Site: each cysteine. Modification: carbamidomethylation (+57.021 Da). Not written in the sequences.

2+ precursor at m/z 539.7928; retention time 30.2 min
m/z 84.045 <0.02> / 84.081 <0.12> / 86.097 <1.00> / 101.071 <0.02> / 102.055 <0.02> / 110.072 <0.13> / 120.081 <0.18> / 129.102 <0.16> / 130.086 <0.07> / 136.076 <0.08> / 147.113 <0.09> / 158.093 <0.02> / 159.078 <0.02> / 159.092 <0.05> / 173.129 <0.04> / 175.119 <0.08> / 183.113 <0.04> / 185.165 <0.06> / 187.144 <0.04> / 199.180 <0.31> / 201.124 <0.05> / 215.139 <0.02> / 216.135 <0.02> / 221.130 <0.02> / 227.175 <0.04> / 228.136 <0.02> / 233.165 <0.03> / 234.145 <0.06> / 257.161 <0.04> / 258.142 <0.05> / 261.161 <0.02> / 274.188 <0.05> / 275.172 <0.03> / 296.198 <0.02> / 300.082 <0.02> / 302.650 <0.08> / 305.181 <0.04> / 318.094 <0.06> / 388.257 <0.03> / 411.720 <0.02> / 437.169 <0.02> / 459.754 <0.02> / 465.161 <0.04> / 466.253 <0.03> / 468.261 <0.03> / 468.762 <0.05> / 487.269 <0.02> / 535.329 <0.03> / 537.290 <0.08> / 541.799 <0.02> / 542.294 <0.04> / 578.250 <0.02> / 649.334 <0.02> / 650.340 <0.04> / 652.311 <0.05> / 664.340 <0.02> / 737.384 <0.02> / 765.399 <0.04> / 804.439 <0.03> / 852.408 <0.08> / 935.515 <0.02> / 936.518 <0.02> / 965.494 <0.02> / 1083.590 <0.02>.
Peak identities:
147.113,y1 +K
275.172,y2 +Q
388.257,y3 +L
535.329,y4 +F
650.340,y5 +D
737.384,y6 +S
852.408,y7 +D
965.494,y8 +I
227.175,b2 +LI
129.102,y1-18
130.086,y1-17
257.161,y2-18
258.142,y2-17
199.180,a2
233.165,internal FL-28
261.161,internal FL
300.082,internal DSD-18
318.094,internal DSD
465.161,internal DSDF
84.045,Q-17 immonium
84.081,K-17 immonium
86.097,L/I immonium
101.071,Q immonium
120.081,F immonium
Rank 1: LIDSDFLQK - 0.99
Calculated monoisotopic mass: 1077.5706 Da; Mass error: +0.4 ppm; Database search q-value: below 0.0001; Species: Echinococcus multilocularis; Residues whose order the peaks leave open: none

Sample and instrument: The sample was obtained from Echinococcus multilocularis. Recorded for this sample: material: metacestode vesicle tissue; method: nanoLC C18, Q Exactive, data-dependent label-free. Proteolysis: trypsin. Fragmentation technique: HCD.